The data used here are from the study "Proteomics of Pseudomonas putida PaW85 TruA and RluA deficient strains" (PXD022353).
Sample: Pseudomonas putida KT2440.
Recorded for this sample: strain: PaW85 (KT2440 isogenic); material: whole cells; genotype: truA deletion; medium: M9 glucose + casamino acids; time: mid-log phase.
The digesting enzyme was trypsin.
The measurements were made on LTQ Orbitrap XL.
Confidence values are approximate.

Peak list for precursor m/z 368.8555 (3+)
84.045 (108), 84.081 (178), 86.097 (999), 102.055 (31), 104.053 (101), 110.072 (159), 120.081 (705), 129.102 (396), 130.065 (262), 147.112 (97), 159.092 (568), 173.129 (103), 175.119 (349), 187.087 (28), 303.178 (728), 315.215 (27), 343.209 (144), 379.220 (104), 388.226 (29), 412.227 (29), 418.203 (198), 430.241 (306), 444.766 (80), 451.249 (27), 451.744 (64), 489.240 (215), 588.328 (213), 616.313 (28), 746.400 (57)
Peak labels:
- y1 +R, 175.119
- y2 +Q, 303.178
- y3 +D, 418.203
- y4 +A, 489.240
- b3 +RSV, 343.209
- b4 +S, 430.241
- b4-18, 412.227
- a3, 315.215
- Q-17 immonium, 84.045
- W immonium, 159.092
Top hit: RSVSWADQR
Posterior probability: 0.99
Chemical formula: C46H73N17O15; Monoisotopic mass: 1103.5472 Da; Mass error: -2.3 ppm; Bond coverage: 6 of 8; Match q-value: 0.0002; Protein match: Dyp-type peroxidase family protein (PP_3248, Q88HV5); Protein's organism: Pseudomonas putida; Residues the ladder does not order: R1-V3